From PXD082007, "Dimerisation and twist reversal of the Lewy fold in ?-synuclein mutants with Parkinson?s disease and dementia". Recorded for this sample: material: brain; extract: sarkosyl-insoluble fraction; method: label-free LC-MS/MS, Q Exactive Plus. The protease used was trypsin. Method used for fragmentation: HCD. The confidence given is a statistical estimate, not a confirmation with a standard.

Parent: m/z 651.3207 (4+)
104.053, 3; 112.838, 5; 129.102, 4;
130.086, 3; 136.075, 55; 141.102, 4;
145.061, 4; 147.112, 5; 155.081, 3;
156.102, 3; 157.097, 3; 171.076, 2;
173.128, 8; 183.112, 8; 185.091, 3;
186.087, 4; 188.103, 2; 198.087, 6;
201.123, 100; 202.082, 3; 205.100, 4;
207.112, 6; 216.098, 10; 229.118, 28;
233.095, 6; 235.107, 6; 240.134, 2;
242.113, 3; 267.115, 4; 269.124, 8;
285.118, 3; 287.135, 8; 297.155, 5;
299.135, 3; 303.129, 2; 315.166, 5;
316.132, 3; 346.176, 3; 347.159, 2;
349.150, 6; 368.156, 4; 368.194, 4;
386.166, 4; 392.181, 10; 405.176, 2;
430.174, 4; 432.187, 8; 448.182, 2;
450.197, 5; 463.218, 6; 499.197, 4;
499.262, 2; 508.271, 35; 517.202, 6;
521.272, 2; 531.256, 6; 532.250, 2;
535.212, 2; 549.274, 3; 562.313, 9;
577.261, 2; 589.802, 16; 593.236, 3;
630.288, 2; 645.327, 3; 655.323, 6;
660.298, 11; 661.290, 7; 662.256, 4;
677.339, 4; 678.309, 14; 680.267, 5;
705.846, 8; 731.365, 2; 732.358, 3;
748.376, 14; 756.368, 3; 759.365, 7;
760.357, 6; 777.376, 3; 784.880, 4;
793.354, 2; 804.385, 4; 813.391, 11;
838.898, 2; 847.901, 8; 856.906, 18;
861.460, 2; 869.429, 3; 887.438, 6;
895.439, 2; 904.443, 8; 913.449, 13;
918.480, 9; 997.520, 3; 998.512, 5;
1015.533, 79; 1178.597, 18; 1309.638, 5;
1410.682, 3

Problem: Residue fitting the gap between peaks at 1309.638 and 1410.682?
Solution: Measured gap 101.044 versus residue mass 101.048: a match to threonine (T).

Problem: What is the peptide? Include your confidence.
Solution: DLYANTVLSGGTTMYPGIADRMQK, probability 0.99

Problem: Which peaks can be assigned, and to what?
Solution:
104.053: Imm-M
129.102: y1-H2O
130.086: y1-NH3
136.075: Imm-Y
145.061: SG internal
147.112: y1
155.081: PG internal
186.087: AN internal
188.103: NT-CO internal
198.087: NT-H2O internal
201.123: a2
202.082: SGG internal
205.100: TM-CO internal
207.112: YA-CO internal
216.098: NT internal
229.118: b2
233.095: TM internal
235.107: YA internal
269.124: ANT-H2O internal
287.135: ANT internal
297.155: NTV-H2O internal
303.129: SGGT internal
315.166: NTV internal
349.150: YAN internal
392.181: b3
450.197: YANT internal
463.218: b4
499.262: y9-H2O++
508.271: y9++
562.313: y4
577.261: b5
589.802: y10++
655.323: y11++
660.298: b6-H2O
677.339: y5
678.309: b6
705.846: y12++
748.376: y6
756.368: y13++
759.365: b7-H2O
760.357: b7-NH3
777.376: b7
784.880: y14++
804.385: y15-H2O++
813.391: y15++
847.901: y16-H2O++
856.906: y16++
861.460: y7
904.443: y17-H2O++
913.449: y17++
918.480: y8
997.520: y9-H2O
998.512: y9-NH3
1015.533: y9
1178.597: y10
1309.638: y11
1410.682: y12